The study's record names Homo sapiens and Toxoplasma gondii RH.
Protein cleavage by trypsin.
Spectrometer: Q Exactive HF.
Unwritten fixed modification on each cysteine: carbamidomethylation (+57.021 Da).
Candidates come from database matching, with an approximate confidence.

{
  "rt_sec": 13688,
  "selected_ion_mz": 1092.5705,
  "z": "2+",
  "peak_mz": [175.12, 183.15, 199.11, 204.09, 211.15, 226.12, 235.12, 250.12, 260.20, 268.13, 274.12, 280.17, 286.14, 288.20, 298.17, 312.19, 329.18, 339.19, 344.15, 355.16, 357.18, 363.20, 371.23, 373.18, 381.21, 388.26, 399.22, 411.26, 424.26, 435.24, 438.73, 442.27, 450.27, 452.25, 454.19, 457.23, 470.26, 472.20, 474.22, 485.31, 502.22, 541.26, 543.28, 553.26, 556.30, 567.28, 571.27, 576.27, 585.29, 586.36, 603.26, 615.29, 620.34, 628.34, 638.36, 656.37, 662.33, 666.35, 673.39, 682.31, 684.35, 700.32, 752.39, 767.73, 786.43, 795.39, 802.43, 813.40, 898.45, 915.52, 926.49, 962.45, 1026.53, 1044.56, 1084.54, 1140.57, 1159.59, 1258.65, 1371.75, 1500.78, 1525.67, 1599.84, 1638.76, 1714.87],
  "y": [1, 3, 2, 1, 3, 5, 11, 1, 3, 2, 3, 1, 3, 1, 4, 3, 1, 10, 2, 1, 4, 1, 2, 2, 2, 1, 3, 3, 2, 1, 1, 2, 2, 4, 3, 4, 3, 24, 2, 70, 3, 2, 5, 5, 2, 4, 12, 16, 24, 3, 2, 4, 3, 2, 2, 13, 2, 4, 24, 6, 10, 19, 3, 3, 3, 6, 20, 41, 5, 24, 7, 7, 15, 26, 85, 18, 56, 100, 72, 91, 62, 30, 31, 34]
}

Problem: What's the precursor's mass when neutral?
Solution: A neutral mass of 2183.126 Da follows from (m/z − 1.00728) × 2.

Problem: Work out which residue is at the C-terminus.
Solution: K, lysine.

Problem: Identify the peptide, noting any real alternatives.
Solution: LPTSADVEIVDELESTPQLK (0.99)

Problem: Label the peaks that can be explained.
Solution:
y2 +LK	260.20
y3 +Q	388.26
y4 +P	485.31
y5 +T	586.36
y6 +S	673.39
y7 +E	802.43
y8 +L	915.52
y9 +E	1044.56
y10 +D	1159.59
y11 +V	1258.65
y12 +I	1371.75
y13 +E	1500.78
y14 +V	1599.84
y15 +D	1714.87
b2 +LP	211.15
b3 +T	312.19
b4 +S	399.22
b5 +A	470.26
b6 +D	585.29
b7 +V	684.35
b8 +E	813.40
b9 +I	926.49
b11 +VD	1140.57
y3-NH3	371.23
y6-NH3	656.37
b4-H2O	381.21
b5-H2O	452.25
b6-H2O	567.28
b7-H2O	666.35
b8-H2O	795.39
a2	183.15
a5	442.27
internal-PT	199.11
internal-PQ	226.12
internal-PTS-H2O	268.13
internal-PTS	286.14
internal-DVE	344.15
internal-PTSA	357.18
internal-SADV	373.18
internal-DVEI	457.23
internal-PTSAD	472.20
internal-PTSADV	571.27

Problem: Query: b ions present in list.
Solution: b2, b3, b4, b5, b6, b7, b8, b9 and b11.

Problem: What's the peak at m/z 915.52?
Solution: The ion y8 accounts for m/z 915.52: the last 8 residues (LESTPQLK), charge 1+.

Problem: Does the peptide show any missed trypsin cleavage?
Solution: It has none.